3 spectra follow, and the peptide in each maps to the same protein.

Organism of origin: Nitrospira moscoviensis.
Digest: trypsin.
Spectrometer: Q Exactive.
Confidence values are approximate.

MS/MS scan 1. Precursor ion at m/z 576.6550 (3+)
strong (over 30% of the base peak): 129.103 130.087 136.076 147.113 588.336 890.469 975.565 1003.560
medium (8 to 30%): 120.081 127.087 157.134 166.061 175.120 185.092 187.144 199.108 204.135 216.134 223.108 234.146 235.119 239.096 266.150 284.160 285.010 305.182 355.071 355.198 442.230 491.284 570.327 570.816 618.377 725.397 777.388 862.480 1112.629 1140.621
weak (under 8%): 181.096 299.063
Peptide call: AIYRGESLIHPSVASK
Estimated confidence: 0.99
Fragment ions: y(1)-H2O (129.103), y(1)-NH3 (130.087), Imm-Y (136.076), y(1) (147.113), a(2) (157.134), int(PS) (185.092), y(2)-H2O (216.134), y(2) (234.146), int(HP) (235.119), int(PSV-H2O) (266.150), int(PSV) (284.160), y(3) (305.182), int(PSVA) (355.198), int(PSVAS) (442.230), y(5) (491.284), y(6)-H2O (570.327), b(10) 2+ (570.816), y(6) (588.336), y(7) (725.397), b(7) (777.388), a(8) (862.480), b(8) (890.469), a(9) (975.565), b(9) (1003.560), a(10) (1112.629), b(10) (1140.621)

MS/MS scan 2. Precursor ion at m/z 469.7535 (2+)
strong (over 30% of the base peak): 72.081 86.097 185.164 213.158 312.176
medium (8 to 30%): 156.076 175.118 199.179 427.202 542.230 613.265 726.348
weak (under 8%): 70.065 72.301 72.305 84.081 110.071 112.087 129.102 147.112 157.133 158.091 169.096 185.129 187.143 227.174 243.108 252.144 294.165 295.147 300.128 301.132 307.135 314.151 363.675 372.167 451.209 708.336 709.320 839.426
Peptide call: VLIADDHR
Estimated confidence: 0.99
Fragment ions: Imm-V (72.081), Imm-L/I (86.097), Imm-H (110.071), Imm-R-NH3 (112.087), int(IA-CO) (157.133), y(1)-NH3 (158.091), y(1) (175.118), int(IA) (185.129), a(2) (185.164), int(LI-CO) (199.179), b(2) (213.158), int(LI) (227.174), y(2)-H2O (294.165), y(2)-NH3 (295.147), y(5) 2+ (307.135), y(2) (312.176), y(6) 2+ (363.675), y(3) (427.202), y(4) (542.230), y(5) (613.265), y(6)-H2O (708.336), y(6)-NH3 (709.320), y(6) (726.348), y(7) (839.426)

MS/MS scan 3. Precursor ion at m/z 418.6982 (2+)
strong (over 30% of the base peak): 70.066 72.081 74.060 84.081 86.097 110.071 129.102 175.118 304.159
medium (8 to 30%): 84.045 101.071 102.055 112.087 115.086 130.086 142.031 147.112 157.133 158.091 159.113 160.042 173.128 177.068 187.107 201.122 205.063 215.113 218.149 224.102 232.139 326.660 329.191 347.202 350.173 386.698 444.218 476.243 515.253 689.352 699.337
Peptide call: M(ox)GGVEATR
Estimated confidence: 0.99
Fragment ions: Imm-V (72.081), Imm-T (74.060), Imm-E-H2O (84.045), Imm-E (102.055), Imm-R-NH3 (112.087), y(1)-NH3 (158.091), y(1) (175.118), a(2) (177.068), b(2) (205.063), y(3)-H2O (329.191), y(3) (347.202), prec-CH4SO 2+ (386.698), y(4) (476.243), y(7) (689.352)

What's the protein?
Transcriptional regulatory protein LiaR (liaR, A0A0K2G7I0).

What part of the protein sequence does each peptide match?
VLIADDHR (6-13), MGGVEATR (62-69), AIYRGESLIHPSVASK (119-134).

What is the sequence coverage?
Residues covered: 32; residues in the protein: 223; coverage: 14%.